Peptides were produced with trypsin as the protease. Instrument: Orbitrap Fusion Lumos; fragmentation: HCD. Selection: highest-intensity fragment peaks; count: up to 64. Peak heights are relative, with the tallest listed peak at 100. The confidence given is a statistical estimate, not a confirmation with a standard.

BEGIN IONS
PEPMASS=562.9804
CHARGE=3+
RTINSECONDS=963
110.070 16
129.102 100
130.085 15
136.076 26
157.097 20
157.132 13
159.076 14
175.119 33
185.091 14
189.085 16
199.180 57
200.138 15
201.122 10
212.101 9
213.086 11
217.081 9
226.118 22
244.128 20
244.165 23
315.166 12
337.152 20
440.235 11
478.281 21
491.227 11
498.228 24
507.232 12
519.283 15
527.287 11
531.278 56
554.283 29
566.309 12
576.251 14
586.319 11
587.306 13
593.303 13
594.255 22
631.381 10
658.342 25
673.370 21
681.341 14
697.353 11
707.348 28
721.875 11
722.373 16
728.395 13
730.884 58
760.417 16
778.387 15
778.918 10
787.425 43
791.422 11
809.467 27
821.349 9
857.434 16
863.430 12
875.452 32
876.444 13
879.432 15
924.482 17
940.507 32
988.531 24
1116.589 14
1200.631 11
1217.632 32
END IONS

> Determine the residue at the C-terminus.
Lysine (K).

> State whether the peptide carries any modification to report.
No reportable modification.

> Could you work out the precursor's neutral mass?
1685.919 Da, where the mass equals 3 times (m/z − 1.00728).

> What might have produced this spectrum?
IIDKTQLDEENLKK
Confidence: confident, 99%
Runners-up: -

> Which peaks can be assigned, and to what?
631.381 y5+, 760.417 y6+, 875.452 y7+, 988.531 y8+, 1116.589 y9+, 1217.632 y10+, 673.370 y11++, 730.884 y12++, 787.425 y13++, 593.303 b10++, 129.102 y1-H2O+, 130.085 y1-NH3+, 857.434 y7-H2O+, 721.875 y12-H2O++, 722.373 y12-NH3++, 778.918 y13-NH3++, 199.180 a2+
Probably mixed in: HTGPNSPDTANDGFVR/3 at m/z 562.26, with 175.119 y1+, 478.281 y4+, 507.232 b5+, 707.348 y6+, 778.387 y7+, 879.432 y8+